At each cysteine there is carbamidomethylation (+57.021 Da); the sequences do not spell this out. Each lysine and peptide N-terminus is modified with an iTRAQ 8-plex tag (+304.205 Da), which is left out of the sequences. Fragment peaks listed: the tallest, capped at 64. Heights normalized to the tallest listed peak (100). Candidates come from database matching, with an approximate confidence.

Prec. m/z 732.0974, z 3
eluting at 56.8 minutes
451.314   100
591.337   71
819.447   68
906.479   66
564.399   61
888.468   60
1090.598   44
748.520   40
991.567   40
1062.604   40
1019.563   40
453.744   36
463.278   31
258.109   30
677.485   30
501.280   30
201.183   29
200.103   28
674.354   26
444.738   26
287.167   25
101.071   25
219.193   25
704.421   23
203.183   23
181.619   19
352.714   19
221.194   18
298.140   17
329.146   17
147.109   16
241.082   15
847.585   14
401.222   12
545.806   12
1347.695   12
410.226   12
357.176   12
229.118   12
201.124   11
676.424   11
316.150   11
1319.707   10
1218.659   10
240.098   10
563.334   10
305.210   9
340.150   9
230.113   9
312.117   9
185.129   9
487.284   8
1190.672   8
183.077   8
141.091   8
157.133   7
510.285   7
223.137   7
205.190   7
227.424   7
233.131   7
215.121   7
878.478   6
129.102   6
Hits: no confident match

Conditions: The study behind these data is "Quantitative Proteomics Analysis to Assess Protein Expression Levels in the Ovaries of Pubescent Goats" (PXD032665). This sample is of Capra hircus origin. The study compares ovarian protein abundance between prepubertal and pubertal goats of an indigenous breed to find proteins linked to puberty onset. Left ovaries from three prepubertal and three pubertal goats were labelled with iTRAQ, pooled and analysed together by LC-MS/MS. Protease for the digest: trypsin. Acquisition instrument: Q Exactive HF.